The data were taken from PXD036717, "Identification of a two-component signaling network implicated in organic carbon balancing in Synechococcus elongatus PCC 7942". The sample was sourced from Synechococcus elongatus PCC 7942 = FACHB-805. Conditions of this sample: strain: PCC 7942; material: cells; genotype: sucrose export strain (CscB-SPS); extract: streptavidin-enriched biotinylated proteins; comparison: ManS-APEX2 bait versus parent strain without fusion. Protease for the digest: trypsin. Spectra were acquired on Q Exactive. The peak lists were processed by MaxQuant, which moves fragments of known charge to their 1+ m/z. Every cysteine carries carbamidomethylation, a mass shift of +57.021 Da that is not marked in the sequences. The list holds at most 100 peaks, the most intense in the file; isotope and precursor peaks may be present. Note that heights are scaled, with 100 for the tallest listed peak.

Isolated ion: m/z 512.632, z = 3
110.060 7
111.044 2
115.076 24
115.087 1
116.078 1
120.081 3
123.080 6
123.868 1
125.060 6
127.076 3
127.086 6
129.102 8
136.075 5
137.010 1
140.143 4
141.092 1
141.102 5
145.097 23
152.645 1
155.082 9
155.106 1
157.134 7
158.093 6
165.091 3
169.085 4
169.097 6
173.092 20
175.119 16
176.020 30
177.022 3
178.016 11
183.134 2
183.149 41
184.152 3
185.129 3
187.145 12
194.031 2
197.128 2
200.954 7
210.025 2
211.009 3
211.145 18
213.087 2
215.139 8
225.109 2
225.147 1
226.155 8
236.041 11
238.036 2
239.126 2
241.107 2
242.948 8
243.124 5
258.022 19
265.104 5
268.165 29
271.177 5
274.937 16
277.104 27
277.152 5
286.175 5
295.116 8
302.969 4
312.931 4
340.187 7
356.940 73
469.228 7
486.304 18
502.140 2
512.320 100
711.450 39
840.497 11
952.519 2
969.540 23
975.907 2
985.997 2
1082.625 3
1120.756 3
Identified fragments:
175.119	y1 +R
486.304	y4 +PLT
711.450	y6 +PK
840.497	y7 +E
969.540	y8 +E
1082.625	y9 +I
173.092	b2 +AT
286.175	b3 +L
158.093	y1-NH3
952.519	y8-NH3
155.082	b2-H2O
268.165	b3-H2O
145.097	a2
340.187	int. PIE
469.228	int. PIEE
Proposed sequence: ATLAPIEEPKPLTR
ID confidence: 99%
Calculated monoisotopic mass: 1534.8719 Da
Bonds covered: 8 of 13
Protein match: Signal peptide peptidase A. Serine peptidase. MEROPS family S49 (Synpcc7942_1916, Q31LX3)
Position in protein: 226-239
Species: Synechococcus elongatus
Neutral mass: 1534.874 Da
Residues whose order the peaks leave open: A1-T2, A4-P5, P9-K10, P11-T13